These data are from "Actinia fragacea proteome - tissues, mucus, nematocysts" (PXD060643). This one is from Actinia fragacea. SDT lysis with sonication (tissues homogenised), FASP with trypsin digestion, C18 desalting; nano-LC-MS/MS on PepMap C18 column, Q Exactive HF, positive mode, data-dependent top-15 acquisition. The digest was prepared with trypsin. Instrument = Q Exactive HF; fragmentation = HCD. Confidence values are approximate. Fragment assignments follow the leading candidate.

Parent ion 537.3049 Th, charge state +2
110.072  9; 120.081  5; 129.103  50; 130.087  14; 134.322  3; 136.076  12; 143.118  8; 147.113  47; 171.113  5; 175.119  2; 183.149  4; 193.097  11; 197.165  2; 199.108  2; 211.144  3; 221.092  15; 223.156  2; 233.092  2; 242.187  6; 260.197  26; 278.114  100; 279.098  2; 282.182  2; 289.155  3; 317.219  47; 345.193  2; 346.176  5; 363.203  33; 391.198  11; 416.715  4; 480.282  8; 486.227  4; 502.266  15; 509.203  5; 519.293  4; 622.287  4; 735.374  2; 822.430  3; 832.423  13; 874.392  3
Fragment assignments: 129.10 = y1-H2O, 130.09 = y1-NH3, 147.11 = y1, 242.19 = b2, 416.72 = y7(2+), 509.20 = y4, 622.29 = y5, 735.37 = y6, 832.42 = y7
Putative peptide: KIPLISC[Carbamidomethyl]DK (99%)
Modifications: carbamidomethylation on C7 | Calculated monoisotopic mass: 1072.5951 Da | Intensity explained: 29% | Bonds covered: 5 of 8 | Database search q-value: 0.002 | Precursor neutral mass: 1072.595 Da | Stretches of unproven order: K1-I2, S6-D8